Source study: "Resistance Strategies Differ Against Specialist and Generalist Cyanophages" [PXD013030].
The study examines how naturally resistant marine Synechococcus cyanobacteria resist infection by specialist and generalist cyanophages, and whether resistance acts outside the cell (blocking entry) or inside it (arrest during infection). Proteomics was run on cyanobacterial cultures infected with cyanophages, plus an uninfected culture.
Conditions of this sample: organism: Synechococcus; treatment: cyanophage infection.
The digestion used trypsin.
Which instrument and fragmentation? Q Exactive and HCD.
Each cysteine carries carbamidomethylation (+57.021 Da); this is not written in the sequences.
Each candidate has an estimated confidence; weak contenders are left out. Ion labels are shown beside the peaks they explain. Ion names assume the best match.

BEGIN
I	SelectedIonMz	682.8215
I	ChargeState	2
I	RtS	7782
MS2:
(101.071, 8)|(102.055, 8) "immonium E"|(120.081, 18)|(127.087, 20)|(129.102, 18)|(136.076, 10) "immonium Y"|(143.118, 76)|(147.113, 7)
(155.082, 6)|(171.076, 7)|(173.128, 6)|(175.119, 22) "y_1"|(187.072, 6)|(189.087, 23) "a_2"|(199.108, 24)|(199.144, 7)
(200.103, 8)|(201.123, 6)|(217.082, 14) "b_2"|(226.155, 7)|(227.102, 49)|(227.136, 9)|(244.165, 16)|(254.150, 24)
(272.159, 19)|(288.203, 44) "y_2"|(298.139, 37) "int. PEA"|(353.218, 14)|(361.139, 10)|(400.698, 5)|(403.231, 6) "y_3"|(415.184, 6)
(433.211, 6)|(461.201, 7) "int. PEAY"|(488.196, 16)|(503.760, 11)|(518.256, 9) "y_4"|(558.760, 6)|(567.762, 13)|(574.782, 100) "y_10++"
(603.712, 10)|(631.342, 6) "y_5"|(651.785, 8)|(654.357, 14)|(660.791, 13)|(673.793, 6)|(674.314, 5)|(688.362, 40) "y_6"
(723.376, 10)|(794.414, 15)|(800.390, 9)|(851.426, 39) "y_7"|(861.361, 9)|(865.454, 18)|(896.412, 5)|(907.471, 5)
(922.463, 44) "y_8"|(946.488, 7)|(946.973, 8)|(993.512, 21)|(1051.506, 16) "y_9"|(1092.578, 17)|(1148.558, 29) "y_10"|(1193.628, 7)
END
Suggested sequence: SEPEAYGIDDLR, probability 0.99
PTMs: none; Formula: C58H89N15O23; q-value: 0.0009; Neutral mass: 1363.628 Da; Stretches of unproven order: S1-E2